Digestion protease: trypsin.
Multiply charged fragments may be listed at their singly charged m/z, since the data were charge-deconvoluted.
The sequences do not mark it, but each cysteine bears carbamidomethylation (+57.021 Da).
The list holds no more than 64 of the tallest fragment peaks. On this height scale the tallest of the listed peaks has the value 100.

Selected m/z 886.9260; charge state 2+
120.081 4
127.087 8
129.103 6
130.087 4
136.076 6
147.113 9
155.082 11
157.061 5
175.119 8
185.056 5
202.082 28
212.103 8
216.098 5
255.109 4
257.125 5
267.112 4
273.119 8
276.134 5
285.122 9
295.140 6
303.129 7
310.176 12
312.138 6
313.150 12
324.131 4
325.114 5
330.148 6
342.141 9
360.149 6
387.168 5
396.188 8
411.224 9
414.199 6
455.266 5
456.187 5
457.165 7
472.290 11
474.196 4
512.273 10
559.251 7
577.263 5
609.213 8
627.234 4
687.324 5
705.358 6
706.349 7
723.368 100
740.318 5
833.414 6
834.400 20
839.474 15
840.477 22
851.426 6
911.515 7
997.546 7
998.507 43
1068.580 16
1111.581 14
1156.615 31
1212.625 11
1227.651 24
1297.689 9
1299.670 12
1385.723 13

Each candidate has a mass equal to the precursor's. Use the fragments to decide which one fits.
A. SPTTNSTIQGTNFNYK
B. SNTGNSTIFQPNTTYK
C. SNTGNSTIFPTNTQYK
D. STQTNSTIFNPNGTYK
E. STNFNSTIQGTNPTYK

Answer: B
b and y ion matches: 2 for A, 13 for B, 11 for C, 4 for D and 5 for E.

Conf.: 99%
Labelled peaks:
| m/z | ion |
|---|---|
| 723.368 | y6 |
| 202.082 | b2 |
| 834.400 | y7-NH3 |
| 1111.581 | y9 |
| 1299.670 | y11 |
| 313.150 | PNT internal |
| 310.176 | y2 |
| 1212.625 | y10 |
| 512.273 | y4 |
| 147.113 | y1 |
| 411.224 | y3 |
| 342.141 | b4-H2O |
| 285.122 | b3-H2O |
| 273.119 | NTG internal |
| 212.103 | PN internal |
| 303.129 | b3 |
| 457.165 | b5-NH3 |
| 129.103 | y1-H2O |
| 295.140 | PNT-H2O internal |
| 414.199 | PNTT internal |
| 851.426 | y7 |
| 136.076 | imm Y |
| 360.149 | b4 |
| 705.358 | y6-H2O |
| 833.414 | y7-H2O |
| 216.098 | NT internal |
| 276.134 | FQ internal |
| 185.056 | b2-NH3 |
| 456.187 | b5-H2O |
| 577.263 | PNTTY internal |
| 120.081 | imm F |
| 474.196 | b5 |
| 130.087 | y1-NH3 |
| 255.109 | NTG-H2O internal |